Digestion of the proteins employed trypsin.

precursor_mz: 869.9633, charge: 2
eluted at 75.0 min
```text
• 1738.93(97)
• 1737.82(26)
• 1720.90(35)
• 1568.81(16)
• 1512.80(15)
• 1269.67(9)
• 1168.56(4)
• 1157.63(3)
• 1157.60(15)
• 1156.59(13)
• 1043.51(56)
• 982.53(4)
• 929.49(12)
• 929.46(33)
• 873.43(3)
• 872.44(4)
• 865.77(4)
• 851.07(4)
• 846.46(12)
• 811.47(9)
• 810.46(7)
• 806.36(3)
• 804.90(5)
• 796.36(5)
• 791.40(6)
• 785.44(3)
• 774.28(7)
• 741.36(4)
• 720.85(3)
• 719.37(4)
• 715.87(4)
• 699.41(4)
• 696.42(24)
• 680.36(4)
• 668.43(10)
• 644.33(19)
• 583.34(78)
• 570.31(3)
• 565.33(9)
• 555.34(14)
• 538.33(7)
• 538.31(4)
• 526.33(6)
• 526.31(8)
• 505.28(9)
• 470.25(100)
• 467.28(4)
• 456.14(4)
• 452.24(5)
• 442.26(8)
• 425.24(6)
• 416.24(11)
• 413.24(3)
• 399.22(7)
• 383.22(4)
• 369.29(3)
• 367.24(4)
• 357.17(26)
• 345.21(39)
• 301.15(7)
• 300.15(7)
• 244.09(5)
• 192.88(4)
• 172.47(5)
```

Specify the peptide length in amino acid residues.
The peptide is 17 residues long.

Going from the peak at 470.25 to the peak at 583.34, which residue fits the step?
The gap equals 113.09 and corresponds to leucine or isoleucine (L/I), which has a residue mass of 113.08.

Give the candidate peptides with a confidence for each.
1) GIIDAILNGDINNAPTK | confident, 99%

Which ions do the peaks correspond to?
b5 at 470.25, b6 at 583.34, y10 at 1043.51, y3 at 345.21, y9 at 929.46, b7 at 696.42, y6 at 644.33, y15 at 1568.81, y11 13C at 1157.60, a6 at 555.34, y11 at 1156.59, y4 at 416.24, a7 at 668.43, b6-18 at 565.33, y12 at 1269.67, b8 at 810.46, b4 at 399.22, b5-18 at 452.24, y8 at 872.44, y14-18^2 at 719.37

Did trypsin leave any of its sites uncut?
No site was missed.

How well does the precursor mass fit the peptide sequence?
Expected m/z 869.9703; deviation -8.1 ppm.

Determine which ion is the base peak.
At m/z 470.25: b5, corresponding to the first 5 residues (GIIDA), charge 1+.

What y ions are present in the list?
y3, y4, y6, y8, y9, y10, y11, y12 and y15.